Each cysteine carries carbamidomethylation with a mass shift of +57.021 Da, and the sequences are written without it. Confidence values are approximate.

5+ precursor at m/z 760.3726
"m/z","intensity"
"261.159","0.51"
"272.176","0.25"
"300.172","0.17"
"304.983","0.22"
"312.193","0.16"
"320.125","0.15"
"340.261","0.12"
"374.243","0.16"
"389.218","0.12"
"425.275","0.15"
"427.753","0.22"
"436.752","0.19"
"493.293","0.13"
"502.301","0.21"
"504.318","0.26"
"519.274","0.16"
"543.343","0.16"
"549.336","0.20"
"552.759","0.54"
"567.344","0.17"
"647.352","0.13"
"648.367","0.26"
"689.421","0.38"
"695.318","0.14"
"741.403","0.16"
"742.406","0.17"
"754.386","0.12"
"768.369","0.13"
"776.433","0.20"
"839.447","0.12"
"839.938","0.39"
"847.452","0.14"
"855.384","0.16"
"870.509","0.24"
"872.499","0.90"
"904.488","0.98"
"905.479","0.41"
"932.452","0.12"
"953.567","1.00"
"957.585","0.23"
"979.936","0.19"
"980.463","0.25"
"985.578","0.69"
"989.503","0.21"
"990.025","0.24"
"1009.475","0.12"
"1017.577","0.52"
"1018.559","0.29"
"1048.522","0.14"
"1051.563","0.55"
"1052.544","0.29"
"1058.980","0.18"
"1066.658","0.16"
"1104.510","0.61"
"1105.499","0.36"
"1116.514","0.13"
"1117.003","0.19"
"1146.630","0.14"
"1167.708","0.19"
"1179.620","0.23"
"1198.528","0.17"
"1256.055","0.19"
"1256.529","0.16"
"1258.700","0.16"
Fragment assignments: {"1104.51": "y_9", "552.76": "y_9++", "979.94": "y_16++", "1058.98": "y_18++ +GT", "1116.51": "y_19++ +D", "872.50": "b_8", "436.75": "b_8++", "985.58": "b_9 +I", "493.29": "b_9++", "741.40": "b_7-H2O", "427.75": "b_8-H2O++", "957.59": "a_9", "320.13": "int. GFD"}
Peptide: RPFGISTLIVGFDYDGTPHLYQTDPSGTYHEWK (prob. 0.60)

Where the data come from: The sample was digested using trypsin. The instrument was Q Exactive HF-X, and the fragmentation method was HCD.